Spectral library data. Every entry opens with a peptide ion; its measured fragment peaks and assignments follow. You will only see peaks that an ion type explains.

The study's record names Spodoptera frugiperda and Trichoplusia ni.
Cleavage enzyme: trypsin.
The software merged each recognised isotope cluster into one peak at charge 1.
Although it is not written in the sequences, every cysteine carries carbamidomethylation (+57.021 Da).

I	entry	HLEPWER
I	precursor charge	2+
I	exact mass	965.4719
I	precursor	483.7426
(158.0926, 2) = y1-17 | (159.0918, 2) = imm W | (175.1192, 17) = y1 | (223.1555, 52) = a2 | (251.1505, 49) = b2 | (256.1443, 1) = internal PW-28 | (284.1397, 3) = internal PW | (287.1346, 3) = y2-17 | (294.1499, 2) = y4^2+ | (304.1641, 1) = y2
(316.1282, 1) = internal WE | (362.1824, 31) = b3-18 | (380.1945, 9) = b3 | (395.1710, 2) = internal EPW-18 | (413.1832, 3) = internal EPW | (473.2115, 2) = y3-17 | (490.2425, 2) = y3 | (569.2830, 1) = y4-18 | (570.2673, 10) = y4-17 | (587.2943, 94) = y4
(663.3188, 2) = b5 | (698.3239, 19) = y5-18 | (716.3371, 89) = y5 | (792.3635, 2) = b6 | (811.4061, 2) = y6-18 | (829.4211, 100) = y6 | (966.4793, 75) = p
P(correct): 0.99

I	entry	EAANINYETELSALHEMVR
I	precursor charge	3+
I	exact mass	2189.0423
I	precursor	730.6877
(173.0921, 12) = a2 | (175.1194, 10) = y1 | (186.0872, 13) = internal AN | (200.1392, 11) = internal NI-28 | (201.0872, 27) = b2 | (228.1348, 7) = internal NI | (243.1330, 8) = internal EL | (250.1181, 8) = internal NY-28 | (254.1137, 7) = b3-18 | (278.1140, 7) = internal NY
(368.1551, 11) = b4-18 | (405.2287, 7) = y3 | (671.3314, 38) = y5 | (698.8553, 14) = y12-18^2+ | (707.8581, 8) = y12^2+ | (784.4158, 29) = y6 | (855.4542, 37) = y7 | (942.4846, 100) = y8 | (1055.5663, 51) = y9 | (1184.6077, 19) = y10
(1285.6547, 72) = y11 | (1414.6991, 13) = y12 | (1691.8071, 24) = y14
P(correct): 0.99